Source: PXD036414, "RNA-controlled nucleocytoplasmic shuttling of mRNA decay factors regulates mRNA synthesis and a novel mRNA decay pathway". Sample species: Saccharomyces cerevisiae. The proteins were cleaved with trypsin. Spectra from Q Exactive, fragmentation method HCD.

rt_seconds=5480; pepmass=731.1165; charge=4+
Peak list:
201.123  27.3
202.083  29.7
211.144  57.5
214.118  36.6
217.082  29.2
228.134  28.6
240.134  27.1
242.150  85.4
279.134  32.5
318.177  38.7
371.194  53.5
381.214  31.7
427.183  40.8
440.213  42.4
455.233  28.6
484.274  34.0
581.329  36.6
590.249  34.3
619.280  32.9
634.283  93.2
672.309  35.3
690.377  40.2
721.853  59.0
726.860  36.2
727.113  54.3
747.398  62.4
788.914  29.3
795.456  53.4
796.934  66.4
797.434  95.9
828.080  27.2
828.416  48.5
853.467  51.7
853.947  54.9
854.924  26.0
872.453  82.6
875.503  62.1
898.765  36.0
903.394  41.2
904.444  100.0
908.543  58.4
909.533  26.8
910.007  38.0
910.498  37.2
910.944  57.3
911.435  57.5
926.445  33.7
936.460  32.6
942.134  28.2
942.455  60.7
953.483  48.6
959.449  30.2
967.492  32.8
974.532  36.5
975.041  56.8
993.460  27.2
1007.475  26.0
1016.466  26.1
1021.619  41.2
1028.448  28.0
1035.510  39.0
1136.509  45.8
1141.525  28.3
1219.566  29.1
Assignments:
y3 318.177
y4 455.233
y7 795.456
y8 908.543
y9 1021.619
y14++ 788.914
y17++ 953.483
y22+++ 828.080
y24+++ 904.444
y25+++ 942.134
b2 211.144
b4 440.213
b8 903.394
b9 1016.466
b17+++ 634.283
b18++ 1007.475
p-NH3++++ 726.860
p-NH3++++ isotope 727.113
y22+++ isotope 828.416
Interpretation: PLNDGYENISNKDSSHELLNILHGNK
Probability correct: 90%
Alternatives: none in contention
Chemical formula: C125H197N37O44; Monoisotopic mass: 2920.4315 Da; Error: +1.8 ppm; Explained intensity: 31%; Measured neutral mass: 2920.437 Da; Order not fixed by the main ion series: N3-D4, G5-N8, S10-K12, D13-E17, N20-L22, G24-K26